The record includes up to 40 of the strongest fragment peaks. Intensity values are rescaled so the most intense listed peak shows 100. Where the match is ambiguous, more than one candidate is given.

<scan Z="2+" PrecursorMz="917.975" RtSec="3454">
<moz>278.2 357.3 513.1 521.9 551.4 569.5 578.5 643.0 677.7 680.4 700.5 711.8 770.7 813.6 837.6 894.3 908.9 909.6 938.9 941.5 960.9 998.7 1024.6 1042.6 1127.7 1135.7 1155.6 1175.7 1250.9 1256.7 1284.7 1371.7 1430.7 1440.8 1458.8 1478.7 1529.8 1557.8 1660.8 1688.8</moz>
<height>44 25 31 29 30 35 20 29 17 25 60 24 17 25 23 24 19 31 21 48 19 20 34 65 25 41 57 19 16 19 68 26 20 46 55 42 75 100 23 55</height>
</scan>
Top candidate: SIRPMDIQTIESSVMK, 99%
Mods: none | Backbone bonds with an ion: 12 of 15 | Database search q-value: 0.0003 | From protein: Pyruvate dehydrogenase E1 component subunit beta (PDHB, A0A6J0TU79) | Organism: Pogona vitticeps | Observed mass: 1833.935 Da
Explained peaks: 278.2: y2, 357.3: b3, 521.9: b9++, 551.4: y5, 578.5: b10++, 643.0: b11++, 680.4: y6, 700.5: b6, 813.6: b7, 908.9: p-H2O++, 941.5: b8, 1024.6: b9-H2O, 1042.6: b9, 1127.7: a10, 1135.7: y10, 1155.6: b10, 1250.9: y11, 1256.7: a11, 1284.7: b11, 1371.7: b12, 1430.7: a13, 1440.8: b13-H2O, 1458.8: b13, 1478.7: y13, 1557.8: b14, 1660.8: a15, 1688.8: b15

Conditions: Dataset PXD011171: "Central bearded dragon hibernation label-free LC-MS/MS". The sample analysed here came from Pogona vitticeps. Digestion protease: trypsin. The measurements were made on Orbitrap Fusion Lumos. MS2 resolution: low (0.5 m/z tolerance).